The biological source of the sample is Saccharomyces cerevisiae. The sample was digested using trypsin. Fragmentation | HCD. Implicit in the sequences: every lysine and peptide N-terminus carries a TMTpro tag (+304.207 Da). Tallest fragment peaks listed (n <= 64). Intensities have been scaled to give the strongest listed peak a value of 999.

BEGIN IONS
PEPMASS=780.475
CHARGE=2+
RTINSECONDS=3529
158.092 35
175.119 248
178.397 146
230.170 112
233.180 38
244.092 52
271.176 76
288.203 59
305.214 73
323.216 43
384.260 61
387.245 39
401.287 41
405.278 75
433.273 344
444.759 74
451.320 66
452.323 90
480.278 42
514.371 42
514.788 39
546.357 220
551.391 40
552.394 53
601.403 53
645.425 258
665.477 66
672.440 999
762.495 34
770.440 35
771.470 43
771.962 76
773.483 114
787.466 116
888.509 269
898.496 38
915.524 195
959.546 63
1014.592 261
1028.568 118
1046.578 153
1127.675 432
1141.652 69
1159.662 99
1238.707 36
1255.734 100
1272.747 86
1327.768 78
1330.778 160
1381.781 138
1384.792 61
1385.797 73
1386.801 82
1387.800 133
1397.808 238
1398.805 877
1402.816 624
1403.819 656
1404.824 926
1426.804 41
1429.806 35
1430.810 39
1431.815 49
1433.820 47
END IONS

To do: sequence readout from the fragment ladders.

In neutral form, the 2+ precursor at m/z 780.475 has a mass of 1558.935 Da.

Take water plus a proton (19.018) as the start and read the y series from the C-terminus:
y1 175.119: +156.101 = R
y2 288.203: +113.084 = L/I
y3 401.287: +113.084 = L/I
y4 514.371: +113.084 = L/I
y5 601.403: +87.032 = S
y6 672.440: +71.037 = A
y7 787.466: +115.026 = D
y8 915.524: +128.058 = Q
y9 1014.592: +99.068 = V
y10 1127.675: +113.083 = L/I
Remaining mass between the last y ion and MH+: 432.27 = Q with the terminal +304.21

b series, reading in from the N-terminus, initial value a proton (1.007):
b1 433.273: +432.266 = Q with the terminal +304.21
b2 546.357: +113.084 = L/I
b3 645.425: +99.068 = V
b4 773.483: +128.058 = Q
b5 888.509: +115.026 = D
b6 959.546: +71.037 = A
b7 1046.578: +87.032 = S
b8 1159.662: +113.084 = L/I
b9 1272.747: +113.085 = L/I
MH+ - H2O - last b ion: 269.19 = maybe L/I + R; order not shown

Record: peptide QLVQDASLLLR, matched; mass 1558.937 Da, calculated. The masses do not tell L from I, so that choice is not read from the ladders.

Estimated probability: 0.99
Marked peaks:
175.119	y1
288.203	y2
401.287	y3
514.371	y4
601.403	y5
672.440	y6
787.466	y7
915.524	y8
1014.592	y9
1127.675	y10
433.273	b1
546.357	b2
645.425	b3
773.483	b4
888.509	b5
959.546	b6
1046.578	b7
1159.662	b8
1272.747	b9
158.092	y1-NH3
271.176	y2-NH3
384.260	y3-NH3
770.440	y7-NH3
898.496	y8-NH3
1028.568	b7-H2O
1141.652	b8-H2O
405.278	a1
771.470	precursor-H2O(2+)
771.962	precursor-NH3(2+)
244.092	internal-QD
305.214	intact tag